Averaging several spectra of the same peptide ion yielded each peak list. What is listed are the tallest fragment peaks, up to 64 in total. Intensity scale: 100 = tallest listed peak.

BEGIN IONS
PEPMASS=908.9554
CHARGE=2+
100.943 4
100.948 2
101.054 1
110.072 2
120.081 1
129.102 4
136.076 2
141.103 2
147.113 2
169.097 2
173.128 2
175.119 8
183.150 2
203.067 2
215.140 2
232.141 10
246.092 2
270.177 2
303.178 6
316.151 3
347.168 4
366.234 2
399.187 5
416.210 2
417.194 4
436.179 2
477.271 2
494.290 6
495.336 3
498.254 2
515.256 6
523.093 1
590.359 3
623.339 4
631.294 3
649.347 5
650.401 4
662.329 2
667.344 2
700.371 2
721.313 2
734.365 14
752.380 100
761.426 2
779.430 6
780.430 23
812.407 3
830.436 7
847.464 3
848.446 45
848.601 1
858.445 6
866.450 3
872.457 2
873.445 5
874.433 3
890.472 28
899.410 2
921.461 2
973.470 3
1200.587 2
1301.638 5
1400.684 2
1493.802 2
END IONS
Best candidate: SDITVTNLDGTGKPAN[+0.9840]GR
Match confidence: secure
PTMs: deamidation on N16; Calculated monoisotopic mass: 1815.8963 Da; Source protein: Multiphosphoryl transfer protein (fruB, P69811); Taxon: Escherichia coli; Order not shown by the fragments: S1-D2, N7-L8, G10-T11, G12-K13, P14-A15
Peak assignments: y1 +R (175.12), y2 +G (232.14), y3 +N[+0.9840] (347.17), y5 +PA (515.26), y7 +GK (700.37), y9 +GT (858.45), y10 +D (973.47), y12 +NL (1200.59), y13 +T (1301.64), b2 +SD (203.07), b3 +I (316.15), b4 +T (417.19), b4-H2O (399.19), b5-H2O (498.25)

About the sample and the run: Sample source (organism): Escherichia coli. Fragmentation was done with HCD.